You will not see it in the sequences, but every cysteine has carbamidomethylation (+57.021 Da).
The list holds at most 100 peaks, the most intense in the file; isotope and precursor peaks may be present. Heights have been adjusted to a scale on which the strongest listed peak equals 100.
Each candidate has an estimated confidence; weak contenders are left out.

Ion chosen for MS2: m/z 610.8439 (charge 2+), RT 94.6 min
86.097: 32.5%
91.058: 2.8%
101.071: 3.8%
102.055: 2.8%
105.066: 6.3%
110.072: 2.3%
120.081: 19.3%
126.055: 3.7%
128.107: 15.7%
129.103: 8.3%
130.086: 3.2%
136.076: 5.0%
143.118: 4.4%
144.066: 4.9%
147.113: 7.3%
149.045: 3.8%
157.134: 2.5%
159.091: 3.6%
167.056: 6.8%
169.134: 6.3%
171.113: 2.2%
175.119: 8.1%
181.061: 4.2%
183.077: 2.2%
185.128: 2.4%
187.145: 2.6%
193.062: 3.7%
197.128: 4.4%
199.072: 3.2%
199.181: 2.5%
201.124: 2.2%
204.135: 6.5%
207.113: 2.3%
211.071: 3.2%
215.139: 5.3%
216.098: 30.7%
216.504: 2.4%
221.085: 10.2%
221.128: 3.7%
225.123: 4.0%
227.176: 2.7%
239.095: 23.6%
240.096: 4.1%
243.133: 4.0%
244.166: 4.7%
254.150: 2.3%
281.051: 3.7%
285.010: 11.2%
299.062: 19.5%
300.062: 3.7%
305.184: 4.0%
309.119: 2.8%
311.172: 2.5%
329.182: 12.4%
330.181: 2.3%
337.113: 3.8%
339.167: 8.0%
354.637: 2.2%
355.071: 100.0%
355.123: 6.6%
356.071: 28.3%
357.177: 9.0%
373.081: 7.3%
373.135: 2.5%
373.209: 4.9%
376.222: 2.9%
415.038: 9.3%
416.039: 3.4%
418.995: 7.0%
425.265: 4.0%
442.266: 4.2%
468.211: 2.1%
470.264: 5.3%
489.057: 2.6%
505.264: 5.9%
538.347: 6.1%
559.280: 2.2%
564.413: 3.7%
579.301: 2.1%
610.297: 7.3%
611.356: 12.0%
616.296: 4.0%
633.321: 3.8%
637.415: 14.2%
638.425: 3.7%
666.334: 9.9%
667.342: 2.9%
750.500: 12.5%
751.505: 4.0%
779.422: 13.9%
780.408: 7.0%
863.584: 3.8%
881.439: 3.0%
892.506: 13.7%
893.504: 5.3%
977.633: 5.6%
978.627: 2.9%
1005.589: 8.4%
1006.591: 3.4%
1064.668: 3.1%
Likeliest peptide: SQILISAWFR [confident]
Formula: C58H89N15O14; Monoisotopic mass: 1219.6713 Da; Precursor error: +1.6 ppm; Bond coverage: 6 of 9; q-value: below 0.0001; Source protein: Unconventional myosin-Ia (Myo1a, O88329); Position in protein: 723-732; Taxon: Mus musculus; Measured neutral mass: 1219.673 Da; Residues the ladder does not order: S1-Q2, A7-F9
Matched peaks:
86.097  immonium L/I
101.071  immonium Q
120.081  immonium F
159.091  immonium W
175.119  y1
199.072  b2-17
216.098  b2
311.172  b3-18
329.182  b3
442.266  b4
579.301  y4
666.334  y5
667.342  y5 M+1
779.422  y6
892.506  y7
893.504  y7 M+1
1005.589  y8
1006.591  y8 M+1

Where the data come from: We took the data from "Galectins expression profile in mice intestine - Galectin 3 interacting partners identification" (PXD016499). The biological source of the sample is Mus musculus. Conditions of this sample: strain: C57BL/6; material: jejunum enterocytes. Protease used: trypsin. The experiment used HCD for fragmentation.